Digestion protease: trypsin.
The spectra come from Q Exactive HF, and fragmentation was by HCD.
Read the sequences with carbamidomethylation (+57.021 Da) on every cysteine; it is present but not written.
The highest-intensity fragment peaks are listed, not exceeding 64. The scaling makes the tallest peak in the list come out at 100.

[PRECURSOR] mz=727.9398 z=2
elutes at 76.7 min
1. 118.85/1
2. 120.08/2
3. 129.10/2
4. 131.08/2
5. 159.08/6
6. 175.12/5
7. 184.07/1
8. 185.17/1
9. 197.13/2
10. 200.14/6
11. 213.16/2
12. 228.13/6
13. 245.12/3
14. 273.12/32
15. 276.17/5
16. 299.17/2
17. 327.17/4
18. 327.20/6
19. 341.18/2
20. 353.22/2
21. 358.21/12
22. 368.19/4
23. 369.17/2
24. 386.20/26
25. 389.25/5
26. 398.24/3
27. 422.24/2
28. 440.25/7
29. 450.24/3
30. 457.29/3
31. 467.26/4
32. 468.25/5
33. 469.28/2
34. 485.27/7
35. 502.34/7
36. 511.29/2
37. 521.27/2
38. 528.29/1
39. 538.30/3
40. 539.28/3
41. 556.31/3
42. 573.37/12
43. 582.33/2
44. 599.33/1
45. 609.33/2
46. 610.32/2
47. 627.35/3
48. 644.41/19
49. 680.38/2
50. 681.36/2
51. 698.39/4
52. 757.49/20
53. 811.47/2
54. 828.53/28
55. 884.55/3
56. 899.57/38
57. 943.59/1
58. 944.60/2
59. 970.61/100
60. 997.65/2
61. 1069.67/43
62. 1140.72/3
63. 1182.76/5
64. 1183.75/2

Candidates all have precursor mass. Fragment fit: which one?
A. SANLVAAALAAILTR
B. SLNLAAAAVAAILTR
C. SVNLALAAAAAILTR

Option: A; peptide: SANLVAAALAAILTR.

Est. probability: 99%
Assignments: 175.12 [y1] | 276.17 [y2] | 389.25 [y3] | 502.34 [y4] | 573.37 [y5] | 644.41 [y6] | 757.49 [y7] | 828.53 [y8] | 899.57 [y9] | 970.61 [y10] | 1069.67 [y11] | 1182.76 [y12] | 159.08 [b2] | 273.12 [b3] | 386.20 [b4] | 485.27 [b5] | 556.31 [b6] | 627.35 [b7] | 698.39 [b8] | 811.47 [b9] | 368.19 [b4-H2O] | 369.17 [b4-NH3] | 467.26 [b5-H2O] | 468.25 [b5-NH3] | 538.30 [b6-H2O] | 539.28 [b6-NH3] | 609.33 [b7-H2O] | 610.32 [b7-NH3] | 680.38 [b8-H2O] | 681.36 [b8-NH3] | 131.08 [a2] | 245.12 [a3] | 358.21 [a4] | 185.17 [internal LV-CO] | 200.14 [internal NL-CO] | 213.16 [internal LV] | 228.13 [internal NL] | 299.17 [internal ANL] | 327.20 [internal NLV] | 398.24 [internal ANLV]